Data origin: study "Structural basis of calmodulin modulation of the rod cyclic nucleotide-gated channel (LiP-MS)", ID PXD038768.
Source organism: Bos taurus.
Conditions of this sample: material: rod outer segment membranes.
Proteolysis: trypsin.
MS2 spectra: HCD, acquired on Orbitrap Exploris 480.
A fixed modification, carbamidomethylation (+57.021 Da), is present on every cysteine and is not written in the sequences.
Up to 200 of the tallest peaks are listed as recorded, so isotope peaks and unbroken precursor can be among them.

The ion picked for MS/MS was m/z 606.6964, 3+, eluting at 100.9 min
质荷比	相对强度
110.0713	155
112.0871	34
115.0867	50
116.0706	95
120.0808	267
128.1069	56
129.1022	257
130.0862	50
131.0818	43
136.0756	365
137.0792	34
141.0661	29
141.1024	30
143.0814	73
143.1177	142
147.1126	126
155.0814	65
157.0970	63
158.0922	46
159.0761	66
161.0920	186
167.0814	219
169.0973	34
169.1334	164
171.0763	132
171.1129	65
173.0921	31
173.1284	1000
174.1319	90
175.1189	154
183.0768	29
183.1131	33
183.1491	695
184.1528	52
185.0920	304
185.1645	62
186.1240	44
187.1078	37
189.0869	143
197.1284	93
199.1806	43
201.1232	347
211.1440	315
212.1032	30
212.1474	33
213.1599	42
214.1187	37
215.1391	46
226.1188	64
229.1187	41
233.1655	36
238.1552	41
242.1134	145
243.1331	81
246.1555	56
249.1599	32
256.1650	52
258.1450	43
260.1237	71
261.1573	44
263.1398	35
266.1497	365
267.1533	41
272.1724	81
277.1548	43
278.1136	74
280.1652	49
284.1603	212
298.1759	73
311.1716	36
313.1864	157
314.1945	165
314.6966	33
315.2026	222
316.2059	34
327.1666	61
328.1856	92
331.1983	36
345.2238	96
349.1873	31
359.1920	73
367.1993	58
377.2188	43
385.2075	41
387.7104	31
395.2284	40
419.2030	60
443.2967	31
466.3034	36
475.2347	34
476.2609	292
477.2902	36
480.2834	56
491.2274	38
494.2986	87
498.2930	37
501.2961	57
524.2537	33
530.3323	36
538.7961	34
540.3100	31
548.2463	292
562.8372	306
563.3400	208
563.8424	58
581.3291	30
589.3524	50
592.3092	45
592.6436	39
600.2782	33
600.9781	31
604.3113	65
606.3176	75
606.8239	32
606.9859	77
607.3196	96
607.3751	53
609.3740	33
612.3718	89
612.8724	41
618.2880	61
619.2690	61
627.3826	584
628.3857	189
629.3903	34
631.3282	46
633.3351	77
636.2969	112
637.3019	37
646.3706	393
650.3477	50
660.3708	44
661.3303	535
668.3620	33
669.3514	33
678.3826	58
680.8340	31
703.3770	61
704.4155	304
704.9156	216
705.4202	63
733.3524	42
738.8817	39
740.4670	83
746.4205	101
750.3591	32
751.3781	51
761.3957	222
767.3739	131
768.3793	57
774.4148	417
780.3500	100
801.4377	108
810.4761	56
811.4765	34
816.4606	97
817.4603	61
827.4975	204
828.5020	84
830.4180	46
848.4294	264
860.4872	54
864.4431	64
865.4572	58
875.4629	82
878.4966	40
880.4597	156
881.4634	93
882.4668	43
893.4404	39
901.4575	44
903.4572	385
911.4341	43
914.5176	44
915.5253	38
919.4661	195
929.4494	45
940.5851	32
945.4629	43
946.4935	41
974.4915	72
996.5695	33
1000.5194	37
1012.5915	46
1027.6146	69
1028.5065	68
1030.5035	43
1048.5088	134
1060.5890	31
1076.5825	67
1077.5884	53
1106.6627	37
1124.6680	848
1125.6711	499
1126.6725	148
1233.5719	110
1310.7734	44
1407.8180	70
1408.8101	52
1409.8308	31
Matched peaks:
ion	m/z
y1 +K	147.1126
y3 +PA	315.2026
y4 +K	443.2967
y5 +S	530.3323
y6 +P	627.3826
y6(2+)	314.1945
y7 +L	740.4670
y8 +S	827.4975
y9 +I	940.5851
y10 +S	1027.6146
y11 +P	1124.6680
y11(2+)	562.8372
y12(2+) +V	612.3718
y13 +S	1310.7734
y14 +P	1407.8180
y14(2+)	704.4155
b2 +TV	201.1232
b3 +P	298.1759
b9	878.4966
y1-H2O	129.1022
y1-NH3	130.0862
y6-H2O	609.3740
y8-NH3	810.4761
y11-H2O	1106.6627
b2-H2O	183.1131
b3-H2O	280.1652
b9-H2O	860.4872
a2	173.1284
internal PSV-H2O	266.1497
internal PSV	284.1603
internal PSK	313.1864
internal PSIS	385.2075
internal PLPS	395.2284
internal PLPSV	494.2986
internal PSISL	498.2930
internal PSVPSI	581.3291
a2+i	174.1319
internal PSV-H2O+i	267.1533
y6(2+)+i	314.6966
y3+i	316.2059
y11(2+)+i	563.3400
y11(2+)+2i	563.8424
y12(2+)+i	612.8724
y6+i	628.3857
y6+2i	629.3903
y14(2+)+i	704.9156
y14(2+)+2i	705.4202
y8-NH3+i	811.4765
y8+i	828.5020
y11+i	1125.6711
y11+2i	1126.6725
y14+i	1408.8101
Best match: TVPLPSVPSISLPSKPAK (0.99)
Elemental formula: C84H144N20O24
Share of listed intensity explained: 38%
Cleavages seen: 15 of 17
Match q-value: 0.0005
Protein: CHMP4B protein (CHMP4B, Q08E32)
Location: 188-205
Taxon: Bos taurus
Neutral mass: 1817.067 Da